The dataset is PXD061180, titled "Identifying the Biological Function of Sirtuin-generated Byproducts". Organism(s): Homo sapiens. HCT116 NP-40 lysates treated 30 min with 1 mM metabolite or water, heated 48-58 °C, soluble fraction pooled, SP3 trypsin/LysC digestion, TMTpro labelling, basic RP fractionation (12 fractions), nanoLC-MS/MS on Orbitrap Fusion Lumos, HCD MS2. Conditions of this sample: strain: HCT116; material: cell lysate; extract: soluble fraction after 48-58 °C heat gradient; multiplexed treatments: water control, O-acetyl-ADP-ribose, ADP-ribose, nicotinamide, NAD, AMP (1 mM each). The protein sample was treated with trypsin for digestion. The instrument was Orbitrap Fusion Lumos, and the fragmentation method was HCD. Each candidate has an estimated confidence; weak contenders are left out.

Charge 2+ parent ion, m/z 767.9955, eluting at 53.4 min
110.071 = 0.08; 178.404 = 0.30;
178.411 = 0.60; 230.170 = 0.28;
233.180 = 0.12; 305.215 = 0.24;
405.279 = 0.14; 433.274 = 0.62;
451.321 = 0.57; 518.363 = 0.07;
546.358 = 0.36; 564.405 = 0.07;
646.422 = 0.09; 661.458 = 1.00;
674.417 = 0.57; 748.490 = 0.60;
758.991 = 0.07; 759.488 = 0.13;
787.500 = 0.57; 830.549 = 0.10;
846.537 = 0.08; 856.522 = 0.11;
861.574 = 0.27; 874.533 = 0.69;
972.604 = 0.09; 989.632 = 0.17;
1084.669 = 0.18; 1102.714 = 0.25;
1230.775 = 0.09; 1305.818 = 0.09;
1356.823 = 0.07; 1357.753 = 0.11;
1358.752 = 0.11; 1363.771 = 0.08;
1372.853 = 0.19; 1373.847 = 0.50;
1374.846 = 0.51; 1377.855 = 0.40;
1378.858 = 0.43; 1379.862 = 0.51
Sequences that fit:
1) [TMTpro]-QLQLSPLK[TMTpro] (confidence 0.99)
Mods: a TMTpro tag on the N-terminus and a TMTpro tag on K8 | Monoisotopic mass: 1533.9740 Da | Matched intensity: 60% | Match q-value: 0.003 | Source protein: Ribonucleoside-diphosphate reductase subunit M2 (RRM2, P31350) | Organism: Homo sapiens | Precursor neutral mass: 1533.976 Da | Peptide ends: one end was not made by the enzyme | Order not fixed by the main ion series: none
Peak identities:
110.071 = 0.08 "unassigned"; 178.404 = 0.30 "unassigned";
178.411 = 0.60 "unassigned"; 230.170 = 0.28 "unassigned";
233.180 = 0.12 "unassigned"; 305.215 = 0.24 "tag ion";
405.279 = 0.14 "a1"; 433.274 = 0.62 "b1";
451.321 = 0.57 "y1"; 518.363 = 0.07 "a2";
546.358 = 0.36 "b2"; 564.405 = 0.07 "y2";
646.422 = 0.09 "a3"; 661.458 = 1.00 "y3";
674.417 = 0.57 "b3"; 748.490 = 0.60 "y4";
758.991 = 0.07 "precursor-H2O²⁺"; 759.488 = 0.13 "precursor-NH3²⁺";
787.500 = 0.57 "b4"; 830.549 = 0.10 "unassigned";
846.537 = 0.08 "a5"; 856.522 = 0.11 "b5-H2O";
861.574 = 0.27 "y5"; 874.533 = 0.69 "b5";
972.604 = 0.09 "y6-NH3"; 989.632 = 0.17 "y6";
1084.669 = 0.18 "b7"; 1102.714 = 0.25 "y7";
1230.775 = 0.09 "unassigned"; 1305.818 = 0.09 "unassigned";
1356.823 = 0.07 "unassigned"; 1357.753 = 0.11 "unassigned";
1358.752 = 0.11 "unassigned"; 1363.771 = 0.08 "unassigned";
1372.853 = 0.19 "unassigned"; 1373.847 = 0.50 "unassigned";
1374.846 = 0.51 "unassigned"; 1377.855 = 0.40 "unassigned";
1378.858 = 0.43 "unassigned"; 1379.862 = 0.51 "unassigned"